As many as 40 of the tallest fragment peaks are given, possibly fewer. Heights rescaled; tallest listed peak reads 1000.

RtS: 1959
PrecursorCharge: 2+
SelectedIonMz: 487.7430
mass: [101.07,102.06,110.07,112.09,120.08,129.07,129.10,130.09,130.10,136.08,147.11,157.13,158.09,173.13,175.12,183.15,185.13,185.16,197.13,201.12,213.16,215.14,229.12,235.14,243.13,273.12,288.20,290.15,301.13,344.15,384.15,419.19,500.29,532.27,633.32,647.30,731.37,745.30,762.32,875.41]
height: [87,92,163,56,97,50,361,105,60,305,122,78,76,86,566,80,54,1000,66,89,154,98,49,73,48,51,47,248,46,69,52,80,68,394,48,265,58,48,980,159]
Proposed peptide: VIDDIEDR (prob. 99%)
Mods: none; Formula: C40H67N11O17; Precursor error: -0.2 ppm; Intensity explained: 68%; Bond coverage: 7 of 7; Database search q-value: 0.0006; Measured neutral mass: 973.471 Da; Stretches of unproven order: none
Peak identities: 175.12 [y1 +R], 290.15 [y2 +D], 419.19 [y3 +E], 532.27 [y4 +I], 647.30 [y5 +D], 762.32 [y6 +D], 875.41 [y7 +I], 213.16 [b2 +VI], 158.09 [y1-17], 273.12 [y2-17], 745.30 [y6-17], 185.16 [a2], 201.12 [int(ID-28)], 215.14 [int(IE-28)], 229.12 [int(ID)], 243.13 [int(IE)], 344.15 [int(IDD)], 102.06 [Imm-E], 112.09 [Imm-R-17]

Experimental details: Sample origin: Drosophila melanogaster. Protein cleavage by trypsin. Data were collected with HCD fragmentation on Q Exactive.